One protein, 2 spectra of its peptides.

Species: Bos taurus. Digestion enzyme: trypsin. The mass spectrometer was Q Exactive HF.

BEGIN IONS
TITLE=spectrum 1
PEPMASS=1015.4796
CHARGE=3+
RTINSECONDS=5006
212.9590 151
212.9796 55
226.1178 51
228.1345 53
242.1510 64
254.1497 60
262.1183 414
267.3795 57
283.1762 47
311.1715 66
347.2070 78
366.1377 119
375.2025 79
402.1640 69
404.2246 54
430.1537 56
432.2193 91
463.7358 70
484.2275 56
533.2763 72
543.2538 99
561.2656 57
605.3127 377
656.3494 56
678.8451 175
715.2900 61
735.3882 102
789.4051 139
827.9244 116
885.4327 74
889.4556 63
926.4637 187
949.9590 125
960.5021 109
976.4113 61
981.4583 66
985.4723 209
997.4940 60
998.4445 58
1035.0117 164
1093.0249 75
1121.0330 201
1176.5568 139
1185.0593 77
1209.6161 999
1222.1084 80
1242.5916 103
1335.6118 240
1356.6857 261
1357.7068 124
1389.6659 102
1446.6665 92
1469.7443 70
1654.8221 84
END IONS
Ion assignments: 789.41 y7, 926.46 y8, 463.74 y8²⁺, 1209.62 y11, 605.31 y11²⁺, 1356.69 y12, 678.85 y12²⁺, 1469.74 y13, 735.39 y13²⁺, 1654.82 y15, 827.92 y15²⁺, 885.43 y16²⁺, 949.96 y17²⁺, 985.47 y18²⁺, 1035.01 y19²⁺, 1121.03 y21²⁺, 1185.06 y22²⁺, 1242.59 y23²⁺, 1335.61 y25²⁺, 262.12 b3, 375.20 b4, 432.22 b5, 561.27 b6, 976.41 b10, 1176.56 y22-NH3²⁺, 543.25 b6-H2O, 347.21 a4, 228.13 internal VQ, 242.15 internal QL, 430.15 internal GEDQ
Sequence: GGFLGEDQGDVAEDGQLFPSVHC(pam)AVQAAR (0.99)

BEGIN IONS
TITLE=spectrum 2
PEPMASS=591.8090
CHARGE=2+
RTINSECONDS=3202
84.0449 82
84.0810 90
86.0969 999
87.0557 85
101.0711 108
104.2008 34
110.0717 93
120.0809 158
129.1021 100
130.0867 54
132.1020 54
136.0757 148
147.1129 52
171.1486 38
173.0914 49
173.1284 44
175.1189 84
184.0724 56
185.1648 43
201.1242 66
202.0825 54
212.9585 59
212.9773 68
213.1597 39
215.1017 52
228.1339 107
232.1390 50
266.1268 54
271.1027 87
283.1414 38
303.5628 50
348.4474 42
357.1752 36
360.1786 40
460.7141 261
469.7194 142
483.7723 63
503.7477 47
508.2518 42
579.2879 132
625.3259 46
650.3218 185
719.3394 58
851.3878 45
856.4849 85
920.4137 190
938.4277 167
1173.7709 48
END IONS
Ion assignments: 132.10 y1, 266.13 b2, 508.25 b4, 579.29 b5, 650.32 b6, 851.39 b8, 938.43 b9, 469.72 b9²⁺, 719.34 b7-H2O, 360.18 b7-H2O²⁺, 920.41 b9-H2O, 460.71 b9-H2O²⁺, 173.13 internal SI-CO, 184.07 internal SN-H2O, 201.12 internal SI, 202.08 internal SN, 84.04 E-H2O immonium, 86.10 L/I immonium, 87.06 N immonium, 101.07 Q immonium, 110.07 H immonium
Sequence: HQELAASNSIL (0.99)

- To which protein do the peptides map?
  Solute carrier family 26 member 1 (SLC26A1, A0A3Q1M3P2).

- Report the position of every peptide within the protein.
  GGFLGEDQGDVAEDGQLFPSVHCAVQAAR (804-832), HQELAASNSIL (835-845).

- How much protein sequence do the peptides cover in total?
  40 of 845 residues covered (5%).